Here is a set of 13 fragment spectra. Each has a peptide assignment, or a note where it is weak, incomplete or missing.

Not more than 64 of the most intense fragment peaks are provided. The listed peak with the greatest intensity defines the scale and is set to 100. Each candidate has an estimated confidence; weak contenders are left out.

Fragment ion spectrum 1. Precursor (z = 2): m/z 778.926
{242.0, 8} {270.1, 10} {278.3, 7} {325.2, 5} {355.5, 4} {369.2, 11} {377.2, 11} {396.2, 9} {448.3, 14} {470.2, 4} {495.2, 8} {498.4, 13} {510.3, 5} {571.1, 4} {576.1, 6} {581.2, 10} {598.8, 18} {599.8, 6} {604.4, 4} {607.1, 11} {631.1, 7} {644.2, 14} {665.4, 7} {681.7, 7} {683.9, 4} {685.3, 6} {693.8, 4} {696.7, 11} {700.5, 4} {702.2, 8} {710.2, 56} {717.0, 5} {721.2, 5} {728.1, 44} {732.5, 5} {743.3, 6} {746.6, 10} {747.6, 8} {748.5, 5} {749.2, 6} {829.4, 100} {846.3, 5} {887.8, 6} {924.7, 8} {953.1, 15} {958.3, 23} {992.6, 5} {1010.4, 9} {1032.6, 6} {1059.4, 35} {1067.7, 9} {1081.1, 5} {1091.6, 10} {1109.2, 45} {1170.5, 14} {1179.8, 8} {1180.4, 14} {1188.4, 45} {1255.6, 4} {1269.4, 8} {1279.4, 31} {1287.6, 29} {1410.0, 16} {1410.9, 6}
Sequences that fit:
1. [Carbamidomethyl]-VLVETEGPAGVAVMK | 90%
PTMs: carbamidomethylation on the N-terminus
Chemical formula: C68H117N17O22S
Share of listed intensity explained: 68%
Annotation: 242.0 = a2, 270.1 = b2, 369.2 = b3, 377.2 = y3, 448.3 = y4, 470.2 = a4, 498.4 = b4, 571.1 = a5, 581.2 = b5-H2O, 604.4 = y6, 644.2 = y13^2, 710.2 = b6-H2O, 728.1 = b6, 829.4 = y9, 953.1 = b9, 958.3 = y10, 1010.4 = b10, 1059.4 = y11, 1091.6 = b11-H2O, 1109.2 = b11, 1170.5 = y12-H2O, 1180.4 = b12, 1188.4 = y12, 1279.4 = b13, 1287.6 = y13

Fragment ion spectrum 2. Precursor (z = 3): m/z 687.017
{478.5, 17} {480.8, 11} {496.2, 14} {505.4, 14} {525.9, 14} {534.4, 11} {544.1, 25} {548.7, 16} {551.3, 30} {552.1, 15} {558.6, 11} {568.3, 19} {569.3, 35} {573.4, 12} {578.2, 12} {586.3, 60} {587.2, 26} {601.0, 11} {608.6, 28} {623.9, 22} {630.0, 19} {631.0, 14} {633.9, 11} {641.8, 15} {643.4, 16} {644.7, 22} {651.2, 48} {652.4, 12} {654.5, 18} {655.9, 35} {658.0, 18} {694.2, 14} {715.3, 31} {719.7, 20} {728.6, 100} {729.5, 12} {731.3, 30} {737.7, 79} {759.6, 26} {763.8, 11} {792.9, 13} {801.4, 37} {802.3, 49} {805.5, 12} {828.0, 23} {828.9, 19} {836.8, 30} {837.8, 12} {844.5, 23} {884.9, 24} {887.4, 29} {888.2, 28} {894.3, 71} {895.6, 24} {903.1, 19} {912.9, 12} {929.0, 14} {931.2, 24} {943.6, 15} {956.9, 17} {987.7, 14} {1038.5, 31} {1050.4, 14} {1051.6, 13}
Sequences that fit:
1. [Carbamidomethyl]-NTNAGAPPGTAYQSPLSLSR | 30%
2. anything else | 70%
Annotation: 505.4 = b11^2, 568.3 = b6-H2O, 586.3 = b6, 587.2 = b6 isotope, 651.2 = b13^2, 654.5 = y6-H2O, 737.7 = y14^2, 759.6 = y7, 801.4 = y16^2, 836.8 = y17^2, 887.4 = y8, 894.3 = y18^2

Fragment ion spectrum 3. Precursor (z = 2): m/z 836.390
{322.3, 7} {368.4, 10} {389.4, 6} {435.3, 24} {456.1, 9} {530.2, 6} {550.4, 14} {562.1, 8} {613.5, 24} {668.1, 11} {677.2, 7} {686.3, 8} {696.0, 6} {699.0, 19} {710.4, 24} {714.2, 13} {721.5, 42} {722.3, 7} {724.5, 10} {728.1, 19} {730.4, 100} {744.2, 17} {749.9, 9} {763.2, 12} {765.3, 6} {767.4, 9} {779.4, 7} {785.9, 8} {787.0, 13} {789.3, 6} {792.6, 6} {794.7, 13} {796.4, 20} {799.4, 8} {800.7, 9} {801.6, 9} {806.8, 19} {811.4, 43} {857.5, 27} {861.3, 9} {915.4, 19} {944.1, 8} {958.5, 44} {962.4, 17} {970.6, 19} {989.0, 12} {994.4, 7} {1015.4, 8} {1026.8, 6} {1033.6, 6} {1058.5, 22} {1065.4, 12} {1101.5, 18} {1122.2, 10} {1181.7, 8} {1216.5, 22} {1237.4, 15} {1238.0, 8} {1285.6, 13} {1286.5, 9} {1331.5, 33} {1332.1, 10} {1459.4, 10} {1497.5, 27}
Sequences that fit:
1. VLQDDE[Methyl]FTC[Carbamidomethyl]DLFR | 90%
PTMs: methylation on E6 and carbamidomethylation on C9
Chemical formula: C73H110N18O25S
Share of listed intensity explained: 50%
Annotation: 322.3 = y2, 435.3 = y3, 456.1 = b4, 550.4 = y4, 686.3 = a6, 710.4 = y5, 714.2 = b6, 721.5 = y11-H2O^2, 730.4 = y11^2, 787.0 = y12^2, 811.4 = y6, 861.3 = b7, 958.5 = y7, 962.4 = b8, 1101.5 = y8, 1216.5 = y9, 1237.4 = b10, 1331.5 = y10, 1459.4 = y11, 1497.5 = b12

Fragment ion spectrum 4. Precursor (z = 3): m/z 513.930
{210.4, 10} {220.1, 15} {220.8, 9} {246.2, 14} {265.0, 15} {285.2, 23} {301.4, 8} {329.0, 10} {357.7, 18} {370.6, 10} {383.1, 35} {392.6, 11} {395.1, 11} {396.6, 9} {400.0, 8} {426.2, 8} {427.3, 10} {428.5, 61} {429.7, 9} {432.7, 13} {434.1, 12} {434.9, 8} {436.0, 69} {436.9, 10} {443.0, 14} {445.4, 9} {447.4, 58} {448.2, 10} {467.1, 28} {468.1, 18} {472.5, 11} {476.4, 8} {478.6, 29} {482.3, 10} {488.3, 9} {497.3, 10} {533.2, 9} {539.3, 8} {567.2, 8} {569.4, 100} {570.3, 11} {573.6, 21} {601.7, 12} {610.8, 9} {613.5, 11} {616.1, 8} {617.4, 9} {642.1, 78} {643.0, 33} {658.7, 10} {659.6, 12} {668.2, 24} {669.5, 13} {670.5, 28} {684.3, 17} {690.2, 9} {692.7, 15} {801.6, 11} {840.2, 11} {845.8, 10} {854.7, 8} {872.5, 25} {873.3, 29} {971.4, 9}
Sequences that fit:
1. [Carbamidomethyl]-TVHYEGGAVSVHAR | 50%
2. TVH[Carbamidomethyl]YEGGAVSVHAR | 20%
3. anything else | 30%
These differ only in where the modification sits.
Annotation, taking the likeliest candidate: 246.2 = y2, 383.1 = y3, 395.1 = b3, 427.3 = y9^2, 428.5 = y12^3, 482.3 = y4, 569.4 = y5, 570.3 = y5 isotope, 573.6 = y11^2, 642.1 = y12^2, 668.2 = y6, 872.5 = b8, 971.4 = b9

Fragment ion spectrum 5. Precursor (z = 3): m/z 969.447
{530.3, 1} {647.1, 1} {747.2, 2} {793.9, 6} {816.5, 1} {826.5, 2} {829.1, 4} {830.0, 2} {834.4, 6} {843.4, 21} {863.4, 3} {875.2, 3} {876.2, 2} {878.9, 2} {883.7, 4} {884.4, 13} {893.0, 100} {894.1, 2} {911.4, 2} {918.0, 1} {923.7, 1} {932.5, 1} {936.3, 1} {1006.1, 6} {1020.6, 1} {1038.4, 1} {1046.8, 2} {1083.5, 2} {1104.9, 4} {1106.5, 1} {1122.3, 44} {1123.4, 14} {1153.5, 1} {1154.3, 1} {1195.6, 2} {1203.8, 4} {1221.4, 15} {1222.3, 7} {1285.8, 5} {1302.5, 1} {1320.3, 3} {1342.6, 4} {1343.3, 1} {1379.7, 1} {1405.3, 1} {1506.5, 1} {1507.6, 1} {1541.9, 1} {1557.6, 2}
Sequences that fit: unassigned

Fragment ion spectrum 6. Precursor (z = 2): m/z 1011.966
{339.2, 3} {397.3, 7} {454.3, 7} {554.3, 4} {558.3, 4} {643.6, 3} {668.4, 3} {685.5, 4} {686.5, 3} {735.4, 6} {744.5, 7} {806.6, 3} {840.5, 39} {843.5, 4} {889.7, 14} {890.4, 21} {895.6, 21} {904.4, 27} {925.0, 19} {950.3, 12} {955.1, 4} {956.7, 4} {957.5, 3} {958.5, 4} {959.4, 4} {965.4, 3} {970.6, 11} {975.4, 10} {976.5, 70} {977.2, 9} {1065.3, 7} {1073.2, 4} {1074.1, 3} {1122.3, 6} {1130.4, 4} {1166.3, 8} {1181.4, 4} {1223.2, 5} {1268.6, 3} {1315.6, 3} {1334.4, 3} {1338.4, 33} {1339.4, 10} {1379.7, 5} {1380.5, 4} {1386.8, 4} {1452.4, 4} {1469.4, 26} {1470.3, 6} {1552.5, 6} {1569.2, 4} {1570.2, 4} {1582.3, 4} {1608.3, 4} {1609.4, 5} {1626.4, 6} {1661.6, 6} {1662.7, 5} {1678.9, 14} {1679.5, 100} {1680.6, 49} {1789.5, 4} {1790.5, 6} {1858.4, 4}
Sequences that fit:
1. NTQPIMD[Carbamidomethyl]TDGSYFVYSK | 65%
2. NTQPIMDTD[Carbamidomethyl]GSYFVYSK | 5%
3. anything else | 30%
These differ only in where the modification sits.
Annotation, taking the likeliest candidate: 735.4 = y12^2, 840.5 = y14^2, 904.4 = y15^2, 950.3 = y8, 1065.3 = y9, 1073.2 = b9, 1074.1 = b9 isotope, 1130.4 = b10, 1166.3 = y10, 1338.4 = y11, 1339.4 = y11 isotope, 1452.4 = y12-NH3, 1469.4 = y12, 1470.3 = y12 isotope, 1626.4 = b14, 1661.6 = y14-H2O, 1662.7 = y14-H2O isotope, 1679.5 = y14, 1680.6 = y14 isotope

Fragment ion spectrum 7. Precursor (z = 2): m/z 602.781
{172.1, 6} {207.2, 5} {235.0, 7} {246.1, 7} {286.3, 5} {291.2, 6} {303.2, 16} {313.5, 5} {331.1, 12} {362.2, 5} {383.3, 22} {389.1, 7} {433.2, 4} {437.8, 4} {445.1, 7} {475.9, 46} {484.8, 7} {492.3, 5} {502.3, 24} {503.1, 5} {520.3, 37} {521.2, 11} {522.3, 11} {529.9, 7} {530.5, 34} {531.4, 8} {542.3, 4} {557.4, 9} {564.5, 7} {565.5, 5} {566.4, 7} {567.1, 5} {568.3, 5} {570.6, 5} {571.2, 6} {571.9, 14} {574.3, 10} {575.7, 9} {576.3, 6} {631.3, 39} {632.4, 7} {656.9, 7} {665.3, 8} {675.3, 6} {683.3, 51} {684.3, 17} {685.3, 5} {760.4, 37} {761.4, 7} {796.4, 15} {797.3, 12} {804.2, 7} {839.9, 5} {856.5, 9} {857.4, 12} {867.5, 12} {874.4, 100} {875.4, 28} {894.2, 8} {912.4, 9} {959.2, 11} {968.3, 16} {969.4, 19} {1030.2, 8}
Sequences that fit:
1. [Carbamidomethyl]-SWNETFHAR | 50%
2. anything else | 50%
Annotation: 246.1 = y2, 303.2 = a2, 331.1 = b2, 383.3 = y3, 437.8 = y7^2, 445.1 = b3, 530.5 = y4 or y8^2, 574.3 = b4, 631.3 = y5, 632.4 = y5 isotope, 675.3 = b5, 760.4 = y6, 761.4 = y6 isotope, 856.5 = y7-H2O, 857.4 = y7-NH3, 874.4 = y7, 875.4 = y7 isotope

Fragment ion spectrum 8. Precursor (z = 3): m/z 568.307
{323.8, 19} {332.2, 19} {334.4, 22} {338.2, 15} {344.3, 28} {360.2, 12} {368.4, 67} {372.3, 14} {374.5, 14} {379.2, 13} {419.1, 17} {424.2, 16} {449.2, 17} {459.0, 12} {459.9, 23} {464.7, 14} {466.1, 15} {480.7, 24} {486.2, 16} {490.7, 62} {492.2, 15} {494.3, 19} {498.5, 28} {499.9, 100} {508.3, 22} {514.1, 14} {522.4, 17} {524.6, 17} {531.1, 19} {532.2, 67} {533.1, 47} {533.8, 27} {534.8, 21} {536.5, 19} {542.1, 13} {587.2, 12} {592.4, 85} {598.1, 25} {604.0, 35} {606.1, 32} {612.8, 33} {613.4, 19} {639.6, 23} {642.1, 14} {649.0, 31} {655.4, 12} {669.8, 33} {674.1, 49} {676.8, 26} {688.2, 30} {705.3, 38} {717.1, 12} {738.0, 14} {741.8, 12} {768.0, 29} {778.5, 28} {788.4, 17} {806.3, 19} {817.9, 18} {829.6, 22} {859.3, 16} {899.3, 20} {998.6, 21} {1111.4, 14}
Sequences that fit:
1. [Carbamidomethyl]-LKGADPEETILNAFK | 60%
2. LKGAD[Carbamidomethyl]PEETILNAFK | 5%
3. LK[Carbamidomethyl]GADPEETILNAFK | 5%
4. anything else | 30%
These differ only in where the modification sits.
Annotation, taking the likeliest candidate: 338.2 = b3-H2O, 449.2 = b8^2, 490.7 = b9-H2O^2, 499.9 = b9^2, 542.1 = b5, 592.4 = y5, 604.0 = b11-H2O^2, 612.8 = b11^2, 669.8 = b12^2, 674.1 = y12^2, 705.3 = y6 or b13^2, 806.3 = y7, 998.6 = b9, 1111.4 = b10

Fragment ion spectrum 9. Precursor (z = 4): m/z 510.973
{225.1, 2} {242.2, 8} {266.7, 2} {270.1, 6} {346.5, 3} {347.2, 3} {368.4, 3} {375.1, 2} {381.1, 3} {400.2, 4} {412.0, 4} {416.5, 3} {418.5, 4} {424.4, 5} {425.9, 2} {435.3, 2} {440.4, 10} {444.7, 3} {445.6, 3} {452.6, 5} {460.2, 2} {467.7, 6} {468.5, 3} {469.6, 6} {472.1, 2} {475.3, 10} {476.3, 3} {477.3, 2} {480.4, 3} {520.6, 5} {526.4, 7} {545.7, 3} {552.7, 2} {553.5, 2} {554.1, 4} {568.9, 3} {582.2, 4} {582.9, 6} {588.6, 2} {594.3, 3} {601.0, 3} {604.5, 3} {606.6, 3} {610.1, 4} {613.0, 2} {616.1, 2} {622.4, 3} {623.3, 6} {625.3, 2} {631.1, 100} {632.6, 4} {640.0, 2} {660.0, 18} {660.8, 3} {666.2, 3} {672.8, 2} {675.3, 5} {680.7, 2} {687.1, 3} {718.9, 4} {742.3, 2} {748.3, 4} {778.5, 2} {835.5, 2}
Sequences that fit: no peptide assigned

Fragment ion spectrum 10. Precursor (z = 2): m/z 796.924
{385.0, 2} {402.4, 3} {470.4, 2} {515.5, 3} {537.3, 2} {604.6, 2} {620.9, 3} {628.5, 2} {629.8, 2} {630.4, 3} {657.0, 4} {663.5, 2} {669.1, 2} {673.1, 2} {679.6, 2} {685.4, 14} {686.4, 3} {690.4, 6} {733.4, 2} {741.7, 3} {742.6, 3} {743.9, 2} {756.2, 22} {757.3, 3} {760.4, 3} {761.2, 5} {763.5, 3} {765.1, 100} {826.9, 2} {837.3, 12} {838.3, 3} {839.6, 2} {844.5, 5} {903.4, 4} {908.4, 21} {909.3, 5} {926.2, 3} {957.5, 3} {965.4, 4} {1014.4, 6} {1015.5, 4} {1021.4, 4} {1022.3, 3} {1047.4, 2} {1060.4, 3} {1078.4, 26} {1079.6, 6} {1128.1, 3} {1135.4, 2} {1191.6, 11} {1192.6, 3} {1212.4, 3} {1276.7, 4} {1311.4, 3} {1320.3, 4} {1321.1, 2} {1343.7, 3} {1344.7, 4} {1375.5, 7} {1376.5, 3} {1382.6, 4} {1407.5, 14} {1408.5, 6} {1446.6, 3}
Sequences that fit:
1. [Carbamidomethyl]-KSEIGIAM[Oxidation]GSGTAVAK | 50%
2. K[Carbamidomethyl]SEIGIAM[Oxidation]GSGTAVAK | 15%
3. KSE[Carbamidomethyl]IGIAM[Oxidation]GSGTAVAK | 5%
4. anything else | 30%
These differ only in where the modification sits.
Annotation, taking the likeliest candidate: 385.0 = b3-NH3, 685.4 = b6, 686.4 = b6 isotope, 690.4 = y8, 756.2 = b7, 757.3 = b7 isotope, 837.3 = y9, 838.3 = y9 isotope, 903.4 = b8, 908.4 = y10, 909.3 = y10 isotope, 1021.4 = y11, 1022.3 = y11 isotope, 1047.4 = b10, 1060.4 = y12-H2O, 1078.4 = y12, 1079.6 = y12 isotope, 1191.6 = y13, 1192.6 = y13 isotope, 1276.7 = b13, 1375.5 = b14, 1376.5 = b14 isotope, 1407.5 = y15, 1408.5 = y15 isotope, 1446.6 = b15

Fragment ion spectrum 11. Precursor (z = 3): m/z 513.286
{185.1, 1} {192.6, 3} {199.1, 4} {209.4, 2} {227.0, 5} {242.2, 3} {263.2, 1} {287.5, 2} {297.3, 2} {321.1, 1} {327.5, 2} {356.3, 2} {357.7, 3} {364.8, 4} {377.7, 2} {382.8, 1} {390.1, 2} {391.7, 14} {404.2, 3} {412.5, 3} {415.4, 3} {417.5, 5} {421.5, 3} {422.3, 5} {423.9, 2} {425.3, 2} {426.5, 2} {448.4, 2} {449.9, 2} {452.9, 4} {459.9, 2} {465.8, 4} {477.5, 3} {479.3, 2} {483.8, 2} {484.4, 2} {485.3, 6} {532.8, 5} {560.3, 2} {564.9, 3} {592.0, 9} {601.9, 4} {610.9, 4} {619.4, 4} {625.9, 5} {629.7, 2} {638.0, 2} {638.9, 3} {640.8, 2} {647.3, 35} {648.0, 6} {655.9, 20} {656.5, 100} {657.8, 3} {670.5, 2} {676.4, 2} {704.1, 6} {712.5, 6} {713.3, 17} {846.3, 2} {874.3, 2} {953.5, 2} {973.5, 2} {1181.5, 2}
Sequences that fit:
1. LLETKLQFFQN[Deamidated]R | 65%
2. LLETKLQFFQ[Deamidated]NR | 30%
These differ only in where the modification sits.
Annotation, taking the likeliest candidate: 199.1 = a2, 227.0 = b2, 592.0 = y9^2, 647.3 = y10-H2O^2, 656.5 = y10^2, 713.3 = y11^2, 953.5 = y7

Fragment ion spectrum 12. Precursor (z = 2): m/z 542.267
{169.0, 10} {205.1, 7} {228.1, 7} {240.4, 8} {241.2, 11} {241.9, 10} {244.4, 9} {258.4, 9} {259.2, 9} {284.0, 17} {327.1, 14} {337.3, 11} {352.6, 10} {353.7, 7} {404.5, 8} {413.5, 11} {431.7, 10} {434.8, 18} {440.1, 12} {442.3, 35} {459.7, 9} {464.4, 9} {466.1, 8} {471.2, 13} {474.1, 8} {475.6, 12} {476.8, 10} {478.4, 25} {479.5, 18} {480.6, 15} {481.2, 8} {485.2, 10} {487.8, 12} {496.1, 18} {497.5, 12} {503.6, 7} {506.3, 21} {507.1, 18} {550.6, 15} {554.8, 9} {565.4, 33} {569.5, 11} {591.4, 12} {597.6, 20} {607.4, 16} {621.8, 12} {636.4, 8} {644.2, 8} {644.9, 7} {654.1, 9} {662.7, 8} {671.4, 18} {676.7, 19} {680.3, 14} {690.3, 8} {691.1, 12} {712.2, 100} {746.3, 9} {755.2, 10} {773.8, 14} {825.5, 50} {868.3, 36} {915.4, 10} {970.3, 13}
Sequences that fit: unassigned

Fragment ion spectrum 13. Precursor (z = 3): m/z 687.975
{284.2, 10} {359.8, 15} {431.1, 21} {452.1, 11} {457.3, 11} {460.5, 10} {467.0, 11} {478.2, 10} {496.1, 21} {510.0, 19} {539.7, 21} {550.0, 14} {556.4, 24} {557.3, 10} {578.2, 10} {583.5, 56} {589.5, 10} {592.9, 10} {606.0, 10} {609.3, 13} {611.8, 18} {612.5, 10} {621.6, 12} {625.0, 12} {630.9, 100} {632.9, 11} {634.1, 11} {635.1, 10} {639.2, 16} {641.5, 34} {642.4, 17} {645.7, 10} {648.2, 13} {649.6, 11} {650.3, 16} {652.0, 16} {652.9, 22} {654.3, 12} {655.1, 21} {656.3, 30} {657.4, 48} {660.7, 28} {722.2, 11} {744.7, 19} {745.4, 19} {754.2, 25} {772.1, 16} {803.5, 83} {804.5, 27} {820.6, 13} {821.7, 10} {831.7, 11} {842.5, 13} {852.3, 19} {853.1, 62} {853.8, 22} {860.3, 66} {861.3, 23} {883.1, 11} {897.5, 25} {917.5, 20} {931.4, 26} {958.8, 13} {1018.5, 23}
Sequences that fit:
1. [Carbamidomethyl]-DGKVVEPDM[Oxidation]SAGFC[Carbamidomethyl]PDHK | 70%
2. anything else | 30%
Annotation: 284.2 = y2, 457.3 = b4, 478.2 = y4-H2O, 496.1 = y4, 510.0 = y9^2, 556.4 = b5, 557.3 = b5 isotope, 583.5 = y10^2, 656.3 = y5, 657.4 = a6, 754.2 = y13^2, 803.5 = y6 or y14^2, 853.1 = y15^2, 860.3 = y7, 861.3 = y7 isotope, 897.5 = b8, 931.4 = y8, 1018.5 = y9

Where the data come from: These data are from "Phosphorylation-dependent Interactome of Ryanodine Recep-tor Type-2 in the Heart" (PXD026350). The sample material stems from Mus musculus. The study maps proteins that bind the cardiac ryanodine receptor RyR2 in mouse ventricles and asks how phosphorylation at serine 2814 changes these interactions. Wild-type ventricular lysates were pulled down with anti-RyR2 antibody, IgG isotype control or beads only. Parallel anti-RyR2 pull-downs were done from wild-type, S2814A (non-phosphorylatable) and S2814D (phosphomimetic) knock-in mice. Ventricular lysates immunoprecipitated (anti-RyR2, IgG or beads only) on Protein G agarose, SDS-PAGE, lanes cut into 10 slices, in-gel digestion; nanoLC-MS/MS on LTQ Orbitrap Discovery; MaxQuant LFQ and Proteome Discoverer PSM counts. Sample conditions: material: heart ventricle lysate. Proteins were digested with trypsin. The measurements used LTQ Orbitrap Discovery as the mass spectrometer and CID for fragmentation. Fragment tolerance: 0.5 m/z.